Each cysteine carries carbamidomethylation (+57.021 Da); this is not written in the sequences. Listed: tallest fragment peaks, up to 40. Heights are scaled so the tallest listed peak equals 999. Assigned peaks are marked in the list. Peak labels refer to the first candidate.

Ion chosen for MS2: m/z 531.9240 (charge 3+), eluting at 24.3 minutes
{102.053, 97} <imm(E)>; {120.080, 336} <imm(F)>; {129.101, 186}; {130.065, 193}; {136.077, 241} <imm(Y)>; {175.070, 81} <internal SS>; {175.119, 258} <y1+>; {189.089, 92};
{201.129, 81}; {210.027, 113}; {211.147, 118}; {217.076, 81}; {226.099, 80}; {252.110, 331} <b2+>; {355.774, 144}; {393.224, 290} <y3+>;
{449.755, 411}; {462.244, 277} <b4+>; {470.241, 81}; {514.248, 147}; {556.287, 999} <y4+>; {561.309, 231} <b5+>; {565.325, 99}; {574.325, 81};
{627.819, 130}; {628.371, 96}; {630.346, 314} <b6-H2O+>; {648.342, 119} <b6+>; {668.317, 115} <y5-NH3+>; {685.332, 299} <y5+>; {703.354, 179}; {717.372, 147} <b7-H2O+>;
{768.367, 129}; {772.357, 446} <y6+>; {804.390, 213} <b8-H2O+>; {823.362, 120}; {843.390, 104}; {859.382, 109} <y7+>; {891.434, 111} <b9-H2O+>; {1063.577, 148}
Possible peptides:
1. NHPLVSSSSEYFAR	99%
Modified residues: none | Formula: C70H104N20O23 | Precursor mass error: -5.1 ppm | Matched intensity: 64% | Backbone bonds with an ion: 10 of 13 | Species: Cucumis melo | Neutral mass: 1592.750 Da | Order not fixed by the main ion series: N1-H2, P3-L4, F12-A13

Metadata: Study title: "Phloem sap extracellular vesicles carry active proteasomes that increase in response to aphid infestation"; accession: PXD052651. Taxonomy: Cucumis melo var. momordica. Experimental condition: material: phloem sap extracellular vesicles. Proteins were proteolysed with trypsin. The peptides were measured on TripleTOF 5600.